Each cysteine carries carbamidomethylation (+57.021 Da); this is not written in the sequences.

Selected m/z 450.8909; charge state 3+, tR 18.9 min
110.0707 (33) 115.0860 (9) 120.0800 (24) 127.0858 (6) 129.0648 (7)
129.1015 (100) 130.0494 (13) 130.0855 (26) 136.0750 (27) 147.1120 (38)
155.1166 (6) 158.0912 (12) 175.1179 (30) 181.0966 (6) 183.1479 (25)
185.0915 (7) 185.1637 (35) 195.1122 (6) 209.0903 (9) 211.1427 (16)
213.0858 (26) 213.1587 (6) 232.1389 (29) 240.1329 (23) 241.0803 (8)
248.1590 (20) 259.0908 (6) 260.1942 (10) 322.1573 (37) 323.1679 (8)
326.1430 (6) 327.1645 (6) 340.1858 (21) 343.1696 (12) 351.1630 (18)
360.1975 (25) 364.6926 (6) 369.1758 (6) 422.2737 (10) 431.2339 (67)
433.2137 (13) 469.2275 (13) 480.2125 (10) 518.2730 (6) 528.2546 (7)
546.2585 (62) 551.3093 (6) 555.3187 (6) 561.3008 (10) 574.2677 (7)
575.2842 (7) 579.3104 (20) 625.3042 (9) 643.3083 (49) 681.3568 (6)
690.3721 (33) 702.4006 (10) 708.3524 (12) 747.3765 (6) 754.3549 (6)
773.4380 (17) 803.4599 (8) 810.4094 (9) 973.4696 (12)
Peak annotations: [(158.0912, "y1-NH3"), (175.1179, "y1"), (232.1389, "y2"), (240.1329, "b2"), (322.1573, "y6 2+"), (340.1858, "int. PLE"), (343.1696, "y3-NH3"), (360.1975, "y3"), (431.2339, "y4"), (469.2275, "int. PLEE"), (528.2546, "y5-H2O"), (546.2585, "y5"), (561.3008, "b5-H2O"), (579.3104, "b5"), (625.3042, "y6-H2O"), (643.3083, "y6"), (708.3524, "b6")]
Putative peptide: (pyro)-EKPLEEPDAQGR - 0.60

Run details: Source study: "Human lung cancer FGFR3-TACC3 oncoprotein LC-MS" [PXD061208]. Taxon: Homo sapiens. Sample conditions: strain: A549; material: cell lysate immunoprecipitate; genotype: FGFR3 overexpression; extract: anti-FLAG immunoprecipitation. Proteolysis was carried out with trypsin. Instrument = Orbitrap Exploris 480; fragmentation = HCD.